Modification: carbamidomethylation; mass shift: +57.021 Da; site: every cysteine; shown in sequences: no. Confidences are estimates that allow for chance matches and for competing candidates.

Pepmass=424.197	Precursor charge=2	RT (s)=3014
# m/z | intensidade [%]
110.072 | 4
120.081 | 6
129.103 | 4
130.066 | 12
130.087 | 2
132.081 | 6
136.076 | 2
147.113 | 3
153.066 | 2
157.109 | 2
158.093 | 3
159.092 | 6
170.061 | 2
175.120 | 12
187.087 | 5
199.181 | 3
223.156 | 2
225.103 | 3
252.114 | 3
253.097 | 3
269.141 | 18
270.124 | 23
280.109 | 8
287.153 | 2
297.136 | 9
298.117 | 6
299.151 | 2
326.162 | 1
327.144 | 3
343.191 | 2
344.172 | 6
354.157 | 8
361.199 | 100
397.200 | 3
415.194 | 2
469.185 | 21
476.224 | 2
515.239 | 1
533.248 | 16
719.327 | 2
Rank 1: QWGDWR
Match confidence: secure
Other contenders: none close
Matched intensity: 63%; Neutral mass: 846.379 Da; Order not fixed by the main ion series: none
Peak assignments:
y1-18: 157.109
y1-17: 158.093
immonium W: 159.092
y1: 175.120
a2: 287.153
b2-18: 297.136
b2-17: 298.117
y2-18: 343.191
a3: 344.172
b3-18: 354.157
y2: 361.199
prec-18^2: 415.194
b4-18: 469.185
y3: 476.224
y4-18: 515.239
y4: 533.248
y5: 719.327

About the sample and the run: Taxon: Homo sapiens. Proteolysis: trypsin. Note that fragmentation was by HCD.